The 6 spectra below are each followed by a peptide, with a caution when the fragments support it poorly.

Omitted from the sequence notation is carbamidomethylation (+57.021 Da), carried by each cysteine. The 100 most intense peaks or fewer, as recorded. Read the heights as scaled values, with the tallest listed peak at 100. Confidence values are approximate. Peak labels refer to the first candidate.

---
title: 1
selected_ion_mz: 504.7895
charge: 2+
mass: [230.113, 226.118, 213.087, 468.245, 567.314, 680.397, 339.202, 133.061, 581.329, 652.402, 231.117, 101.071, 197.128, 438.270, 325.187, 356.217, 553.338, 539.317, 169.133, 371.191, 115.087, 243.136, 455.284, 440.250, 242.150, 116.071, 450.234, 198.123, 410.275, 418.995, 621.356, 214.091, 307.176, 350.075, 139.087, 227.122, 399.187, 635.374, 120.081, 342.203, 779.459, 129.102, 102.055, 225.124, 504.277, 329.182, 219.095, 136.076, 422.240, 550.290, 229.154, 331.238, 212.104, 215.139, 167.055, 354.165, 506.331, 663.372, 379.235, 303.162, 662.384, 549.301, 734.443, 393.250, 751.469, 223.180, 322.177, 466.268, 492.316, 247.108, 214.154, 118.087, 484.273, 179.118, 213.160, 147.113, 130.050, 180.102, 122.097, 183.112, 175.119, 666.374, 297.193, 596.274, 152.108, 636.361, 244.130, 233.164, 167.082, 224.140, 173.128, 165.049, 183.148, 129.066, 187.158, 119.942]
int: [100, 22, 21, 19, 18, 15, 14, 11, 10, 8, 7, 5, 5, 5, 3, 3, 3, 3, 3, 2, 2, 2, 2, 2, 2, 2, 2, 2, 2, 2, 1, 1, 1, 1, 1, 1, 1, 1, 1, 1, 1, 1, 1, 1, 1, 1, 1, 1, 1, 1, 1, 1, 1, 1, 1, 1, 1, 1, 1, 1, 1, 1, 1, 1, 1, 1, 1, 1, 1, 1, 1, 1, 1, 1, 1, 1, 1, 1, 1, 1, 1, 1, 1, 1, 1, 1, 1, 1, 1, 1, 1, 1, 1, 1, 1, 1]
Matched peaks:
101.071  Q immonium
120.081  F immonium
129.102  y1-H2O
147.113  y1
212.104  b2-H2O
213.087  b2-NH3
213.160  internal VI
214.091  b2-NH3 isotope
230.113  b2
231.117  b2 isotope
329.182  b3
393.250  y3
549.301  y5-H2O
550.290  y5-NH3
567.314  y5
662.384  y6-H2O
663.372  y6-NH3
680.397  y6
779.459  y7
Possible sequences:
1) TQVISSVFK [45%]

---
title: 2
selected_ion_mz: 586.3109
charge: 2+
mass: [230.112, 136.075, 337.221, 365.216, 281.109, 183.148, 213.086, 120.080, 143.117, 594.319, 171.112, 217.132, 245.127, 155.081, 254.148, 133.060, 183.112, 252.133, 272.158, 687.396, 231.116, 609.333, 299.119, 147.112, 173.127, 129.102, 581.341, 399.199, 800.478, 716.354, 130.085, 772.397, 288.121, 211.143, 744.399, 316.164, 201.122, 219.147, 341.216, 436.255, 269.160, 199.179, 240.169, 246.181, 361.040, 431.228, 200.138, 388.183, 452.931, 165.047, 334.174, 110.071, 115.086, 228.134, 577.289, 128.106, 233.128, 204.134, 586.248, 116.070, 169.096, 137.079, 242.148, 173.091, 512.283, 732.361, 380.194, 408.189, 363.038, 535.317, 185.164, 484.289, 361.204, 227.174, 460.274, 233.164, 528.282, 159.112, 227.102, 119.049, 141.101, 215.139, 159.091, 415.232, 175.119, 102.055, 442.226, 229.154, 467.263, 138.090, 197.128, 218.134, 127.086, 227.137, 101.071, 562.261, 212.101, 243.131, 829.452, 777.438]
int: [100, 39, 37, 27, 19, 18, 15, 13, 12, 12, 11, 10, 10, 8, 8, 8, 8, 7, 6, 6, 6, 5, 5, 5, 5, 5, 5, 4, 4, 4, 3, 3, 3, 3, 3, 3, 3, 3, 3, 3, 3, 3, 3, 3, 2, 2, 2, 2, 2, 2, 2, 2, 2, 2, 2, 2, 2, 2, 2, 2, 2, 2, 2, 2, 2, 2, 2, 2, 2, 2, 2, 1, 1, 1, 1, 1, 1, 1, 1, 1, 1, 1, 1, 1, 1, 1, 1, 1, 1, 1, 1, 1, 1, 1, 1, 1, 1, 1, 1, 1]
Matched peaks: none made
Possible sequences: no reliable match

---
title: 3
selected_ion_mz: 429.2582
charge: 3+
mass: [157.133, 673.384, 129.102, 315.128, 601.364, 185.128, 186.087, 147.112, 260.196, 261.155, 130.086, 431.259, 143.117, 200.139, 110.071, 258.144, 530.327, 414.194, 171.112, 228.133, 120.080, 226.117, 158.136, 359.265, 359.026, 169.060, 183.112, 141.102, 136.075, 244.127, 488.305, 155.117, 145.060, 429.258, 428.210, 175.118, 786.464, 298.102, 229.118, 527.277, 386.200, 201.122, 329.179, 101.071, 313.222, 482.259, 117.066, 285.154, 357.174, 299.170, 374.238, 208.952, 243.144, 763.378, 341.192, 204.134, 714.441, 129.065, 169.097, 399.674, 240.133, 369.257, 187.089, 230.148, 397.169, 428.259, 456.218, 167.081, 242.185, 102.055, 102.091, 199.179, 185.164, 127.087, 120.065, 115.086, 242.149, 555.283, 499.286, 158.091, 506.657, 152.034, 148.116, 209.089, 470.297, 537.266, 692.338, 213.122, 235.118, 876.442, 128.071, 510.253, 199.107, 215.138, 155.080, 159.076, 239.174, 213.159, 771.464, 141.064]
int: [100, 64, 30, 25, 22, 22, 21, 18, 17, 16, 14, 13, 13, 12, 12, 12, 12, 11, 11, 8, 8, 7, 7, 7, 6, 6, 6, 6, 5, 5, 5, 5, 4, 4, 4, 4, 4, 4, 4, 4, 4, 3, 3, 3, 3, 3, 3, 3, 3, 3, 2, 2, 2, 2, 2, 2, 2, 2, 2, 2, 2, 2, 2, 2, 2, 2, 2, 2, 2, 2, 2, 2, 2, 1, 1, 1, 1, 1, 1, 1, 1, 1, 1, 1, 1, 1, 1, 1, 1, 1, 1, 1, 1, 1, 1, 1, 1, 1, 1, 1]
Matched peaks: none made
Possible sequences: not identified

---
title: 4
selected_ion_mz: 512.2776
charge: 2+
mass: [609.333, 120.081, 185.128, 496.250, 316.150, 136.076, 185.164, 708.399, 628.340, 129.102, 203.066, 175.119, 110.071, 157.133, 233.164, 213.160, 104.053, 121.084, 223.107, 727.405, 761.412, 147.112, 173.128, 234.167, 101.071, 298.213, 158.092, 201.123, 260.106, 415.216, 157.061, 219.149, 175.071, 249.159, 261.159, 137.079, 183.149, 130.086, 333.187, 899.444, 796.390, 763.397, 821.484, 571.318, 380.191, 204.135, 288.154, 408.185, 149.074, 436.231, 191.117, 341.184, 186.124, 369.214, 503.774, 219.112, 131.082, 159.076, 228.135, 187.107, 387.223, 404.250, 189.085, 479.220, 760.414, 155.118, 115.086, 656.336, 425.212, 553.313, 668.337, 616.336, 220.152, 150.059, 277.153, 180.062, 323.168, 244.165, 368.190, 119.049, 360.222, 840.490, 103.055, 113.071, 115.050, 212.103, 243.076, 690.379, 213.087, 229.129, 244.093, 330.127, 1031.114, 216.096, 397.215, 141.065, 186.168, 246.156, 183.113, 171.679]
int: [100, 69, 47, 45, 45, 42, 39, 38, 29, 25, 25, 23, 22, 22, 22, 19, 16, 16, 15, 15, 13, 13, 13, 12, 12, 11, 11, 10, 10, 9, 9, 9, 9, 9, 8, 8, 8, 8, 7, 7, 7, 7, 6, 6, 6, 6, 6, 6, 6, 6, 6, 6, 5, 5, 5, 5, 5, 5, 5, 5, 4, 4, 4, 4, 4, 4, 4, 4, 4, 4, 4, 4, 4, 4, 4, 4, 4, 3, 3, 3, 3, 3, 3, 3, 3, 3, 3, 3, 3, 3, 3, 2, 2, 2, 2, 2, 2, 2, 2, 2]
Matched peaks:
129.102  y1-H2O
130.086  y1-NH3
136.076  Y immonium
137.079  Y immonium isotope
147.112  y1
175.071  a2
203.066  b2
288.154  a3
316.150  b3
333.187  y2
479.220  y3-NH3
496.250  y3
503.774  p-NH3^2
708.399  y5
821.484  y6
Possible sequences:
1) DSIIVYWK [30%]
2) DSIVIYWK [15%]

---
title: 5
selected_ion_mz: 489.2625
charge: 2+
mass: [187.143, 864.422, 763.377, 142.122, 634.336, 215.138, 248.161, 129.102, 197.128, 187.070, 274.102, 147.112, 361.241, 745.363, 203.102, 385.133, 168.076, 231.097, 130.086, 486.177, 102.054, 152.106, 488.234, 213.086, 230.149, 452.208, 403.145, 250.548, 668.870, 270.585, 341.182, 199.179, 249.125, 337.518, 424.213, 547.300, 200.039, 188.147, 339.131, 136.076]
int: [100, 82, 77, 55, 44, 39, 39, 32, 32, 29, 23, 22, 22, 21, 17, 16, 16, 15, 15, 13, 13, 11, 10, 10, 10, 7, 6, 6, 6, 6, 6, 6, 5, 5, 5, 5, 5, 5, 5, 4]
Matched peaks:
102.054  E immonium
129.102  y1-H2O
130.086  y1-NH3
147.112  y1
187.070  internal GE
187.143  a2
188.147  a2 isotope
197.128  b2-H2O
203.102  internal TE-CO
213.086  internal TE-H2O
215.138  b2
230.149  y2-H2O
231.097  internal TE
248.161  y2
274.102  internal ESG
361.241  y3
403.145  internal ESGE
547.300  y5
634.336  y6
745.363  y7-H2O
763.377  y7
864.422  y8
Possible sequences:
1) LTESGEITK [98%]
Cleavages seen: 7 of 8
Order not shown by the fragments: G5-E6

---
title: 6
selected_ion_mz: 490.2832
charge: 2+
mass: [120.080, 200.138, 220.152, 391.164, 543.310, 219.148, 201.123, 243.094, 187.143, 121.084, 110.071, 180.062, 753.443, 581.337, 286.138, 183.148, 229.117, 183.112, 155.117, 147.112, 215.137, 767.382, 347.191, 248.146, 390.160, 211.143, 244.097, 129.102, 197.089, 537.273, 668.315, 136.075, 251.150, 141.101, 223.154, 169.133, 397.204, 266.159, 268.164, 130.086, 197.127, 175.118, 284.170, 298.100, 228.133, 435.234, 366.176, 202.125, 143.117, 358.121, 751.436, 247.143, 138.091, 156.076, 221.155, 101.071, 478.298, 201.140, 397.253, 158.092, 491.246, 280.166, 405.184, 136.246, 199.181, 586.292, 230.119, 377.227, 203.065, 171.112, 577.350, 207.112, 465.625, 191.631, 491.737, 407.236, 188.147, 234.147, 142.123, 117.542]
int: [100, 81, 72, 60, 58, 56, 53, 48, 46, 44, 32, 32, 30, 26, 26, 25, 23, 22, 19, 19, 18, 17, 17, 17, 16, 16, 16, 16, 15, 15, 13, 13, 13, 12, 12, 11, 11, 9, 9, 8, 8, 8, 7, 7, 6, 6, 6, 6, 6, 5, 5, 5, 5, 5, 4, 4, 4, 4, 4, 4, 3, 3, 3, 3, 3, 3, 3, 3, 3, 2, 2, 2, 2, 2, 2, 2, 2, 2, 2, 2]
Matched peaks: none made
Possible sequences: unknown

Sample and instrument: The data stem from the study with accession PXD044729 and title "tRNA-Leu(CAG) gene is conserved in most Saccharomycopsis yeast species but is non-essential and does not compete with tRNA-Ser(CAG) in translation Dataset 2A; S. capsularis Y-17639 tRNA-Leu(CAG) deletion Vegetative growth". The material is from Saccharomycopsis capsularis. Cells from YPD agar (3 days, 25°C) lysed and digested with LysC/trypsin using the Preomics iST kit (whole lysate or iST fractionation); C18 nanoLC with an ACN gradient; Q Exactive data-dependent top-12 HCD acquisition. The proteins had been digested by trypsin. Run on Q Exactive. Where isotope peaks gave a fragment's charge, it was converted to its singly charged m/z.